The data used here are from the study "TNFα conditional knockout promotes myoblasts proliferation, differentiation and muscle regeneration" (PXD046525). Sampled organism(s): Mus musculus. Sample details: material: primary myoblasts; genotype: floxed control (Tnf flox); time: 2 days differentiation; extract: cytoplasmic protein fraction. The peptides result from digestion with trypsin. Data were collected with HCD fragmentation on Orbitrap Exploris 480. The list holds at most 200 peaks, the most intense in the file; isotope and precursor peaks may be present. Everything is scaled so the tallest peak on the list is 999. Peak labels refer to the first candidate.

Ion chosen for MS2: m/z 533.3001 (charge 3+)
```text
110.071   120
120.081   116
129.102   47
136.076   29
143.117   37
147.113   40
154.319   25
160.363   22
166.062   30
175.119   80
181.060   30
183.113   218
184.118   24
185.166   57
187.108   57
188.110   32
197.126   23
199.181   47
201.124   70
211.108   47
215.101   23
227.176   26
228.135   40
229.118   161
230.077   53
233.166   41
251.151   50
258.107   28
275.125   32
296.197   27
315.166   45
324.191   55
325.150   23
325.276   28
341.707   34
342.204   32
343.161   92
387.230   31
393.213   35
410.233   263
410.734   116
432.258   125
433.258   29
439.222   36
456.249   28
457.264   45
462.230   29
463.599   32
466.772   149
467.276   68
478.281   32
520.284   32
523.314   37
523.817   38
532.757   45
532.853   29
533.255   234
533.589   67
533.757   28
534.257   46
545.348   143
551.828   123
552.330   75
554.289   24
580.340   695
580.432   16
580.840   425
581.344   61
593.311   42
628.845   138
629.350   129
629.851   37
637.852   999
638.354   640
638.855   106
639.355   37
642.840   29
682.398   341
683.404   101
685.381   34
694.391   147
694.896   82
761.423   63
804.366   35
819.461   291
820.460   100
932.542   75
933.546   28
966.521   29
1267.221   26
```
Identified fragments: 110.07 = imm. H, 175.12 = y1, 183.11 = a2, 184.12 = a2 iso1, 199.18 = internal-II-CO, 201.12 = internal-IS, 211.11 = b2, 227.18 = internal-II, 228.14 = internal-GGI, 229.12 = internal-LD, 230.08 = internal-DGG, 251.15 = internal-IH, 275.13 = internal-HH, 296.20 = a3, 324.19 = b3, 341.71 = y6 2+, 343.16 = internal-LDGG, 410.23 = y7 2+, 410.73 = y7 2+ iso1, 432.26 = y4, 433.26 = y4 iso1, 439.22 = b4, 466.77 = y8 2+, 467.28 = y8 2+ iso1, 523.31 = y9 2+, 523.82 = y9 2+ iso1, 545.35 = y5, 551.83 = y10 2+, 552.33 = y10 2+ iso1, 580.34 = y11 2+, 580.84 = y11 2+ iso1, 581.34 = y11 2+ iso2, 628.85 = y12-H2O 2+, 629.35 = y12-H2O 2+ iso1, 629.85 = y12-H2O 2+ iso2, 637.85 = y12 2+, 638.35 = y12 2+ iso1, 638.86 = y12 2+ iso2, 639.36 = y12 2+ iso3, 682.40 = y6, 683.40 = y6 iso1, 685.38 = y13-H2O 2+, 694.39 = y13 2+, 694.90 = y13 2+ iso1, 761.42 = b8-H2O, 819.46 = y7, 820.46 = y7 iso1, 932.54 = y8, 933.55 = y8 iso1
Call: (pyro)-QVLDGGIIHHISGLR (prob. 0.99)
Matched intensity: 80%; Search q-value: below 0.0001; Precursor neutral mass: 1596.878 Da